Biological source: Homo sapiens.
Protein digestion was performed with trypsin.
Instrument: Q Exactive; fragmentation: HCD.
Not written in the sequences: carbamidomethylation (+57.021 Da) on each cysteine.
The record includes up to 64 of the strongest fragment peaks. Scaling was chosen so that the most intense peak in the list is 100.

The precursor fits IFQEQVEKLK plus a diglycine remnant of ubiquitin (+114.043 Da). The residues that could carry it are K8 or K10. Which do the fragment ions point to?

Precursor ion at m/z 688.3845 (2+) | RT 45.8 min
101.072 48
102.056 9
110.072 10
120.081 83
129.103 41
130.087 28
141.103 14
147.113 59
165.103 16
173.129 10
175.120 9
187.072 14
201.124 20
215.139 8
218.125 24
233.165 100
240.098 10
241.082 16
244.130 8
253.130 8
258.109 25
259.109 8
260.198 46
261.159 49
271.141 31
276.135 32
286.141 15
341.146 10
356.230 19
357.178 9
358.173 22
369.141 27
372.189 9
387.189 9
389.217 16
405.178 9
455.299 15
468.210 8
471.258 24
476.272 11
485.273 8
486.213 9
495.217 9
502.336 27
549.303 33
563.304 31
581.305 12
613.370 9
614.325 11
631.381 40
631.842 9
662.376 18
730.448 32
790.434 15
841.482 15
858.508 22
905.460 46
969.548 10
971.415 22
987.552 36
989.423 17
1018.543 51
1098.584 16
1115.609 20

K8 accounts for y1 at 147.113 and y2 at 260.198, which K10 cannot do. IFQEQVEK(gg)LK, modified at K8.

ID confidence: 0.99
Labelled peaks: 147.113 (y1 +K), 260.198 (y2 +L), 502.336 (y3 +K(gg)), 631.381 (y4 +E), 730.448 (y5 +V), 858.508 (y6 +Q), 987.552 (y7 +E), 1115.609 (y8 +Q), 631.842 (y9^2 +F), 261.159 (b2 +IF), 389.217 (b3 +Q), 129.103 (y1-18), 130.087 (y1-17), 613.370 (y4-18), 841.482 (y6-17), 969.548 (y7-18), 485.273 (y7-18^2), 1098.584 (y8-17), 549.303 (y8-18^2), 372.189 (b3-17), 233.165 (a2), 240.098 (int(QE-18)), 258.109 (int(QE)), 276.135 (int(FQ)), 356.230 (int(K(gg)L)), 357.178 (int(EQV)), 405.178 (int(FQE)), 471.258 (int(VEK(gg))), 101.072 (immonium Q), 102.056 (immonium E), 120.081 (immonium F)